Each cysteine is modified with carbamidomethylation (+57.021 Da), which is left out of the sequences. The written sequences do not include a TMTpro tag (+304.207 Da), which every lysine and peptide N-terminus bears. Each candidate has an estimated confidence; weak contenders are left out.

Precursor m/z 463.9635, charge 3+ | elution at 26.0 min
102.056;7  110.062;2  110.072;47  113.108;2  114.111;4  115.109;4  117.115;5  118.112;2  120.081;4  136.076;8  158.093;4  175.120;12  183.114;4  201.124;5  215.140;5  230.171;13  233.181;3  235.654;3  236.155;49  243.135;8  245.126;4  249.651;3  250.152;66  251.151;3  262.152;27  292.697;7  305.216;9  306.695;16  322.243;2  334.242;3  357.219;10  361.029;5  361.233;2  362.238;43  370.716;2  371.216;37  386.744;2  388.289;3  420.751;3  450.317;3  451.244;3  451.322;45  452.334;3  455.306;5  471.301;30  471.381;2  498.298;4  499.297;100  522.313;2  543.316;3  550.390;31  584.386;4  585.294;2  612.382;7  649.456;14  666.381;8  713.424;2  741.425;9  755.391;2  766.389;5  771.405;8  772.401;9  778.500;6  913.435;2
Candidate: GHLEVVK, possible / GHIEVVK, possible
Mass alone cannot separate the I and L versions.
Observed mass: 1388.869 Da
Assigned peaks for the first candidate: 102.056 [E immonium], 110.072 [H immonium], 215.140 [int(LE-CO)], 243.135 [int(LE)], 250.152 [b2²⁺], 251.151 [int(HL)], 305.216 [tag ion], 306.695 [b3²⁺], 334.242 [a1], 362.238 [b1], 371.216 [b4²⁺], 420.751 [b5²⁺], 451.322 [y1], 471.301 [a2], 499.297 [b2], 550.390 [y2], 584.386 [a3], 612.382 [b3], 649.456 [y3], 741.425 [b4], 778.500 [y4]

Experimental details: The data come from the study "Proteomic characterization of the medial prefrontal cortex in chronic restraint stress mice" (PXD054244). Source organism: Mus musculus. Experimental condition: material: medial prefrontal cortex. Enzyme: trypsin. Which instrument? Orbitrap Fusion Lumos.